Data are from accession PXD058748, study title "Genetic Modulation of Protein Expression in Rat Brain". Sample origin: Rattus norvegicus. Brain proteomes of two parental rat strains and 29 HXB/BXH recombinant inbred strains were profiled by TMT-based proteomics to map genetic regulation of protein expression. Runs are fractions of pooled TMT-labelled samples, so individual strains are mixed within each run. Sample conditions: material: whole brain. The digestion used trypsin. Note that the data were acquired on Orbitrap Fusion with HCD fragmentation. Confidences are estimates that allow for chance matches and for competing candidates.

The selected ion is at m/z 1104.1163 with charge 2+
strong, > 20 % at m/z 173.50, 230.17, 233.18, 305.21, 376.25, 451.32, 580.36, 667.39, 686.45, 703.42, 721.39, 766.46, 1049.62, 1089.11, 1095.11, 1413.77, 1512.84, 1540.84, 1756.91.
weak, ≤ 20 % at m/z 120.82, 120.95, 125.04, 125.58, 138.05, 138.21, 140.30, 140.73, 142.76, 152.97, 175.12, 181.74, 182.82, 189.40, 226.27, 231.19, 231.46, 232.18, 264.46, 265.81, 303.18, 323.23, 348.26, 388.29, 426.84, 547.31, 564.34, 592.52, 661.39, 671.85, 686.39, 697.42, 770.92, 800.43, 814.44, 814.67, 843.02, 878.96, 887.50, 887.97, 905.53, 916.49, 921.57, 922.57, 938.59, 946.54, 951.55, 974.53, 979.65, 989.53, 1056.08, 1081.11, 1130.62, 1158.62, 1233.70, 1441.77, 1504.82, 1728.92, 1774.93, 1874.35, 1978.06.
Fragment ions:
451.32 → y1
580.36 → y2
667.39 → y3
766.46 → y4
1049.62 → y7
1233.70 → y9
1504.82 → y12
916.49 → y16 2+
376.25 → b1
547.31 → b4
703.42 → b5
887.50 → b7
974.53 → b8
1158.62 → b10
671.85 → b12 2+
1441.77 → b13
721.39 → b13 2+
1540.84 → b14
770.92 → b14 2+
814.44 → b15 2+
1756.91 → b16
878.96 → b16 2+
686.39 → b5-NH3
348.26 → a1
946.54 → a8
1130.62 → a10
1413.77 → a13
1512.84 → a14
1728.92 → a16
1095.11 → precursor-H2O 2+
305.21 → intact tag
Rank 1: [TMTpro]-AGGGRPSSPSPSVVSEK[TMTpro], 0.99
Modified residues: a TMTpro tag on the N-terminus and a TMTpro tag on K17 | Calculated mass: 2206.2203 Da | Explained intensity: 56% | Bonds covered: 11 of 16 | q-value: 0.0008 | Protein: Calcium-dependent secretion activator 1 (Cadps, Q62717) | Precursor neutral mass: 2206.218 Da